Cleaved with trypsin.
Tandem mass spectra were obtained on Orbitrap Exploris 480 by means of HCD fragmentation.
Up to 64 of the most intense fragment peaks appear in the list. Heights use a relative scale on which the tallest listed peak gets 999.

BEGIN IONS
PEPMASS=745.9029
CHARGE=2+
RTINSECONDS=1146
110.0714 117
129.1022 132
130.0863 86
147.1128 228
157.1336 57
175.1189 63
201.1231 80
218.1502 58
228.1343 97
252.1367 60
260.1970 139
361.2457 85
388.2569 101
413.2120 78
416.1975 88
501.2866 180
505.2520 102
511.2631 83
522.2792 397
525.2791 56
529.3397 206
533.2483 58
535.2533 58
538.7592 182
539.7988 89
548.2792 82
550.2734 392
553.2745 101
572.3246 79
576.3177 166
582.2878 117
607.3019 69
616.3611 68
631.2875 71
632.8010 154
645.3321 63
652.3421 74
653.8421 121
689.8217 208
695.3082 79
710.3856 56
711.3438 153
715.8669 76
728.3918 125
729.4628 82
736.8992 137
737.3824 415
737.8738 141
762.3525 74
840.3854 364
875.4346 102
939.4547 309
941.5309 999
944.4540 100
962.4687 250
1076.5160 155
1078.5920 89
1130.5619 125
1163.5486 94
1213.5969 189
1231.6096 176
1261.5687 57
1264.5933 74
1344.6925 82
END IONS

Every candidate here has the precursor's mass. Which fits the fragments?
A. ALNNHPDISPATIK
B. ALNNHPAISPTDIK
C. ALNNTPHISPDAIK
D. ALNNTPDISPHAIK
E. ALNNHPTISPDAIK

Option A: ALNNHPDISPATIK. b and y ions with a match: 18 for A, 11 for B, 9 for C, 9 for D and 11 for E.

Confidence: high
Matched peaks: immonium H 110.0714, y1-H2O+ 129.1022, y1-NH3+ 130.0863, y1+ 147.1128, a2+ 157.1336, int. IS 201.1231, int. LN 228.1343, y2+ 260.1970, y3+ 361.2457, b4+ 413.2120, a5+ 522.2792, y5+ 529.3397, b5-NH3+ 533.2483, y10++ 539.7988, b5+ 550.2734, b12-H2O++ 607.3019, y6+ 616.3611, y12-NH3++ 645.3321, y12++ 653.8421, y13++ 710.3856, prec-H2O++ 736.8992, prec-NH3++ 737.3824, b7+ 762.3525, b8+ 875.4346, y9+ 941.5309, b9-H2O+ 944.4540, b9+ 962.4687, y10+ 1078.5920, b11+ 1130.5619, b12-H2O+ 1213.5969, b12+ 1231.6096, b13+ 1344.6925